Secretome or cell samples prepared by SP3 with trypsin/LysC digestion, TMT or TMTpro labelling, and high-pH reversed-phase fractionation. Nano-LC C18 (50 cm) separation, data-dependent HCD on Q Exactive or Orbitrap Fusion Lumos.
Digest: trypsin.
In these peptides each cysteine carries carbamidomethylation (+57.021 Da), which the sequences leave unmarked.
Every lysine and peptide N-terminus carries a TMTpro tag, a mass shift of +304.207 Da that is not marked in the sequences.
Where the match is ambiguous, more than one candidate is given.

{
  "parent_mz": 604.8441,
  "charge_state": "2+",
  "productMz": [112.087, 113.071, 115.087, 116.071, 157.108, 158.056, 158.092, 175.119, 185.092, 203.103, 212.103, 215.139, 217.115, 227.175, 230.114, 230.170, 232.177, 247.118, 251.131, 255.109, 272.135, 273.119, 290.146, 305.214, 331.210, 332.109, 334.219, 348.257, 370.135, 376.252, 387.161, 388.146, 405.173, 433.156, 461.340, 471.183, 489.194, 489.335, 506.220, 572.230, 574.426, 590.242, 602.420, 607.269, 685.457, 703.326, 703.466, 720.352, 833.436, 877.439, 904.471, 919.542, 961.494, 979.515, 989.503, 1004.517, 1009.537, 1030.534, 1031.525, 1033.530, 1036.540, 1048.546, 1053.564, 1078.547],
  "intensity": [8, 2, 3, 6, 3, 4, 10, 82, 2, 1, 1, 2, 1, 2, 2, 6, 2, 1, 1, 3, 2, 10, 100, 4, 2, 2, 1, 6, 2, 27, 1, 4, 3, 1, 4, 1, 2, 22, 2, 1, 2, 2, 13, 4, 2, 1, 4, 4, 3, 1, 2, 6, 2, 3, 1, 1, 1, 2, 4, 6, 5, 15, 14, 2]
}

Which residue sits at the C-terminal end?
R (arginine).

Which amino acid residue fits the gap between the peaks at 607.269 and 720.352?
gap=113.083; residue=leucine or isoleucine (L/I); residue mass=113.084

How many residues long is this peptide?
Length: 8 residues.

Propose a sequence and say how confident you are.
AILTTDDR (confidence 0.99)

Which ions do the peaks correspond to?
290.15 [y2], 175.12 [y1], 376.25 [b1], 489.34 [b2], 602.42 [b3], 273.12 [y2-NH3], 158.09 [y1-NH3], 112.09 [Imm-R-NH3], 348.26 [a1], 919.54 [b6], 388.15 [y3-NH3], 305.21 [cleaved tag], 720.35 [y6], 607.27 [y5], 703.47 [b4], 461.34 [a2], 405.17 [y3], 833.44 [y7], 157.11 [y1-H2O], 489.19 [y4-NH3], 272.14 [y2-H2O], 506.22 [y4], 185.09 [internal-TT-H2O], 685.46 [b4-H2O], 590.24 [y5-NH3], 332.11 [internal-TDD], 215.14 [internal-LT], 227.18 [internal-IL], 574.43 [a3], 203.10 [internal-TT], 387.16 [y3-H2O], 703.33 [y6-NH3], 433.16 [internal-TTDD]

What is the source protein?
Flavin-containing monooxygenase 5 (FMO5, P49326), residues 487 to 494.

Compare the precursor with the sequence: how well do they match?
With a calculated m/z of 604.8439, the error comes to +0.3 ppm.

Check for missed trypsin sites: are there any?
Missed sites: 0.

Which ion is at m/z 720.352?
m/z 720.352 is identified as y6, representing the last 6 residues (LTTDDR), charge 1+.